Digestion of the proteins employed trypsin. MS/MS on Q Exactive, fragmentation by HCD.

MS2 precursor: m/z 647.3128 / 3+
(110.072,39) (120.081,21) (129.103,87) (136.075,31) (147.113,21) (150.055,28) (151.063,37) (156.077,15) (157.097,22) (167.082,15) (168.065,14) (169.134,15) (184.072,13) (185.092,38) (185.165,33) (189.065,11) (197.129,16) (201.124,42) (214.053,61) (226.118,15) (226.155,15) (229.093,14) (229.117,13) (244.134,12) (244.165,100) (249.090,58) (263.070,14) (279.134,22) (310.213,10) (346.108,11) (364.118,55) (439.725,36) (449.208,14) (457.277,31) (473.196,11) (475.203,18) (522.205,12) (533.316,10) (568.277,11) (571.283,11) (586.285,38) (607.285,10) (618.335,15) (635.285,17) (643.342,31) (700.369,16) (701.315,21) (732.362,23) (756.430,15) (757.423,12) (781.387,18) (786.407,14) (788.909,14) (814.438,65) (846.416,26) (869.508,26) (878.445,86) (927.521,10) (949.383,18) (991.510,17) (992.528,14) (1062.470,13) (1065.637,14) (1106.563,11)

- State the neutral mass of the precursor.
  The calculation (m/z − 1.00728) × 3 returns 1938.917 Da.

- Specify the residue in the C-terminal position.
  It is lysine (K).

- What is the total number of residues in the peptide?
  17 residues.

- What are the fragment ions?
    147.11 y1 +K
  244.17 y2 +P
  618.34 y5 +M(+15.99)NL
  781.39 y6 +Y
  878.45 y7 +P
  439.73 y7++
  991.51 y8 +L
  1106.56 y9 +D
  732.36 y13++
  788.91 y14++ +I
  846.42 y15++ +D
  249.09 b2 +TM(+15.99)
  364.12 b3 +D
  949.38 b9
  475.20 b9++
  1062.47 b10 +L
  129.10 y1-H2O
  226.16 y2-H2O
  700.37 y13-CH4SO++
  185.09 b2-CH4SO
  346.11 b3-H2O
  522.21 int(PYM(+15.99)N)
  635.29 int(PYM(+15.99)NL)
  136.08 immonium Y

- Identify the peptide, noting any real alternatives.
  TM(+15.99)DIGGDKDLPYM(+15.99)NLPK
Certainty: 0.99
Apparently also in the isolation window: NNPVLIGEPGVGK (2+), giving b2 229.09, y5 457.28, y7 643.34, y8 756.43, y9 869.51, y11 1065.64